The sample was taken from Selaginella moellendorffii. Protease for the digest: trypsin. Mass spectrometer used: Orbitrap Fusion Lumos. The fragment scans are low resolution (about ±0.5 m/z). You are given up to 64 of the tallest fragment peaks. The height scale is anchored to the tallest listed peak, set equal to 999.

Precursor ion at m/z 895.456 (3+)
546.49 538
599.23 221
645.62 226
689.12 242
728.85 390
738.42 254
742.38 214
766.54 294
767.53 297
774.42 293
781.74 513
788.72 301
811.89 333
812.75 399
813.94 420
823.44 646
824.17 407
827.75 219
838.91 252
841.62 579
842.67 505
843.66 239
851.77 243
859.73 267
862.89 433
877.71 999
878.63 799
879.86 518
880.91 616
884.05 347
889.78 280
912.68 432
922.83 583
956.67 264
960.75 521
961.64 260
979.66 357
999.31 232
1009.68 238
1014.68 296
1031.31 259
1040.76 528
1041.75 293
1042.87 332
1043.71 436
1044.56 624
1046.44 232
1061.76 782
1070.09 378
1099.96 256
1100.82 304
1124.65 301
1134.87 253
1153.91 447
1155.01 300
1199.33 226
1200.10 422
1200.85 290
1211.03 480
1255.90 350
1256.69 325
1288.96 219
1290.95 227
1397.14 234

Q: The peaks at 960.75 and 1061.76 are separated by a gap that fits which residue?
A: Difference 101.01, in line with threonine (T) (residue mass 101.05).

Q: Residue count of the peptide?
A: A total of 25 residues.

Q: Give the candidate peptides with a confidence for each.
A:
* SAQQAIEIAGALGWNLTADEVEELR | near certain

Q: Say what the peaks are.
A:
- y4, 546.49
- y5, 645.62
- y13 2+, 766.54
- y6, 774.42
- b16 2+, 812.75
- b8, 841.62
- b9, 912.68
- y17 2+, 922.83
- y8, 960.75
- y8 isotope, 961.64
- b11, 1040.76
- b11 isotope, 1041.75
- y19 2+, 1043.71
- y9, 1061.76
- b21 2+, 1070.09
- b22 2+, 1134.87
- b12, 1153.91
- b12 isotope, 1155.01
- b23 2+, 1199.33
- y22 2+, 1200.10
- b13, 1211.03
- b24 2+, 1255.90
- y11, 1288.96
- b14, 1397.14

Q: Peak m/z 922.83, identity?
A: The annotation at m/z 922.83 is y17 2+, which stands for the last 17 residues (AGALGWNLTADEVEELR), charge 2+.